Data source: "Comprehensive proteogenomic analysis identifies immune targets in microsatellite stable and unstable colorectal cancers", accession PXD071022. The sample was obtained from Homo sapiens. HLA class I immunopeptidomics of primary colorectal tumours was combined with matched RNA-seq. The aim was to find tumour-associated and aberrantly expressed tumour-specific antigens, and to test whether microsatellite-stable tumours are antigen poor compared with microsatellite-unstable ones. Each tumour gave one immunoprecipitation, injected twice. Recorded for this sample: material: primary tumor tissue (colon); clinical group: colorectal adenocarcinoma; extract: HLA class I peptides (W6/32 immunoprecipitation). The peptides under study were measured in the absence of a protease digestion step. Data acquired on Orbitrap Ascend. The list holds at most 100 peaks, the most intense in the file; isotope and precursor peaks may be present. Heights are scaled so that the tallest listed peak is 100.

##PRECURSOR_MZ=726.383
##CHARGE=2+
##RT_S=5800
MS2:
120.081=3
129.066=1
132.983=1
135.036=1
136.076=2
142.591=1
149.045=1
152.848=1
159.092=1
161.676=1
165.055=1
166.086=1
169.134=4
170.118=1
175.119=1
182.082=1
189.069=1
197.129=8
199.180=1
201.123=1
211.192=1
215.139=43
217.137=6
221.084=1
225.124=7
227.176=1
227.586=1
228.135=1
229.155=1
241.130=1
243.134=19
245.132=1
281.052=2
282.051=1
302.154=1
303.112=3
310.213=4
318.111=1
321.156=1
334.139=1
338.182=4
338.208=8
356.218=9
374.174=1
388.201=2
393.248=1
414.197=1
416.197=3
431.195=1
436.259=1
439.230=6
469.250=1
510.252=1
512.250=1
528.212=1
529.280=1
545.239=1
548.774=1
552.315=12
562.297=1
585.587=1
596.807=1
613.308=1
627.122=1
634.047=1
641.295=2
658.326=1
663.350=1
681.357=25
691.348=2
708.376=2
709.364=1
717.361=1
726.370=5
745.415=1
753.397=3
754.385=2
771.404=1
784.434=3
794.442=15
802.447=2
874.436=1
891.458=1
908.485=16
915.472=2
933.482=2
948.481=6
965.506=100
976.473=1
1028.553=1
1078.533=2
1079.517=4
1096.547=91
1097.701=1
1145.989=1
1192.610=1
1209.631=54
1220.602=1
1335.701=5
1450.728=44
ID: EIIMGNIELTRY, 0.99
Intensity explained: 78%
Bond coverage: 10 of 11
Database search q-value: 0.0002
Order not fixed by the main ion series: E1-I2
Explained peaks:
- imm Y, 136.076
- y1, 182.082
- int(MG), 189.069
- int(II-CO), 199.180
- a2, 215.139
- int(IM-CO), 217.137
- b2-H2O, 225.124
- int(II), 227.176
- int(NI), 228.135
- b2, 243.134
- int(IM), 245.132
- int(IMG), 302.154
- int(MGN), 303.112
- y2-NH3, 321.156
- y2, 338.182
- b3-H2O, 338.208
- b3, 356.218
- int(GNIE), 414.197
- int(IMGN), 416.197
- y3, 439.230
- b4-H2O, 469.250
- y9 2+, 548.774
- y4, 552.315
- y10-NH3 2+, 596.807
- b6-NH3, 641.295
- b6, 658.326
- y5-H2O, 663.350
- y5, 681.357
- b7-H2O, 753.397
- b7-NH3, 754.385
- b7, 771.404
- y6, 794.442
- y7-NH3, 891.458
- y7, 908.485
- y8-NH3, 948.481
- y8, 965.506
- y9-H2O, 1078.533
- y9-NH3, 1079.517
- y9, 1096.547
- y10-NH3, 1192.610
- y10, 1209.631